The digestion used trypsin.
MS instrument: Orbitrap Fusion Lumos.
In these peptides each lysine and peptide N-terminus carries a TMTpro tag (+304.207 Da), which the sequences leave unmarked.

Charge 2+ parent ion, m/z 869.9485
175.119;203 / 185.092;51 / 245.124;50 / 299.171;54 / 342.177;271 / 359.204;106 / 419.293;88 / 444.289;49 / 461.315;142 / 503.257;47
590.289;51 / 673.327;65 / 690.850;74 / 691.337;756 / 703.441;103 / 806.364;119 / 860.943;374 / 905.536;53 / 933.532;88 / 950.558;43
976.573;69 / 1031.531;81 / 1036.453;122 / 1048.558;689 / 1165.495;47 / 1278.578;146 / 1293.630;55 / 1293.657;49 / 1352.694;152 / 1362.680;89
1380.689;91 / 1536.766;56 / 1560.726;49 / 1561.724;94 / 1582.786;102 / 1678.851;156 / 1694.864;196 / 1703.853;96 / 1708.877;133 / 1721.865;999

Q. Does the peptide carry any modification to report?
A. Modifications to report: none.

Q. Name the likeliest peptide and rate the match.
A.
1. RLETEDTSGSPSR - 99%

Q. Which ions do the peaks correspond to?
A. y1 175.119, internal SP 185.092, y2-17 245.124, y3-17 342.177, y3 359.204, b1 461.315, y5 503.257, y6 590.289, y7-18 673.327, b10(2+) 690.850, y7 691.337, b3 703.441, y8 806.364, parent-18(2+) 860.943, a5 905.536, b5 933.532, b6-17 1031.531, y10 1036.453, b6 1048.558, y11 1165.495, y12 1278.578, b9 1293.657, a10 1352.694, b10-18 1362.680, b10 1380.689